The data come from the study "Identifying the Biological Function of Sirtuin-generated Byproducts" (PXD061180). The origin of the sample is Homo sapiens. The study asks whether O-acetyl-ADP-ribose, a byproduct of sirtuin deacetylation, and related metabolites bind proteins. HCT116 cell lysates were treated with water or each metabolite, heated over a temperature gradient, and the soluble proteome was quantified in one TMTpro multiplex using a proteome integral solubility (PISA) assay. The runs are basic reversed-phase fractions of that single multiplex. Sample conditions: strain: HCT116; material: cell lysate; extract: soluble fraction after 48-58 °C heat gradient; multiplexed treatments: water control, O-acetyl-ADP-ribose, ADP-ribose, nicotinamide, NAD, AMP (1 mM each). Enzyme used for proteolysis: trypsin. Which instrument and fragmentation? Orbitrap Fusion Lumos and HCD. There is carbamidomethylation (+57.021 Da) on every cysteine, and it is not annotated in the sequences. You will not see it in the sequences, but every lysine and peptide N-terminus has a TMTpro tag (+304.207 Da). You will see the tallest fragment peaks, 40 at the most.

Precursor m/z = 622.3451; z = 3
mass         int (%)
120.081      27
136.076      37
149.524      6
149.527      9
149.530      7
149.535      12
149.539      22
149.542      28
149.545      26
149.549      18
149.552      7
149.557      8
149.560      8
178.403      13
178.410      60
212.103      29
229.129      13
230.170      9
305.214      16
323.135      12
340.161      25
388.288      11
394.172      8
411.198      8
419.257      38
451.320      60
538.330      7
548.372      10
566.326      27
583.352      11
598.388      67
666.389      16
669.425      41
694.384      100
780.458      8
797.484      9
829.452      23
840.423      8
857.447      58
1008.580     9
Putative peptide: NFQYPNQAFK
Certainty: firm, 99%
Molecular formula: C75[13C]14H131N17[15N]4O22; Calculated monoisotopic mass: 1864.0129 Da; Precursor error: +0.3 ppm; Backbone bonds with an ion: 8 of 9; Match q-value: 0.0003; Taxon: Homo sapiens; Neutral mass: 1864.013 Da; Specificity: one end was not made by the enzyme; Stretches of unproven order: P5-N6
Ions assigned:
mz,ion
451.320,y1
598.388,y2
669.425,y3
797.484,y4
1008.580,y6
419.257,b1
566.326,b2
694.384,b3
857.447,b4
780.458,y4-NH3
840.423,b4-NH3
538.330,a2
666.389,a3
829.452,a4
212.103,internal PN
340.161,internal PNQ
411.198,internal PNQA
120.081,Imm-F
136.076,Imm-Y
305.214,intact tag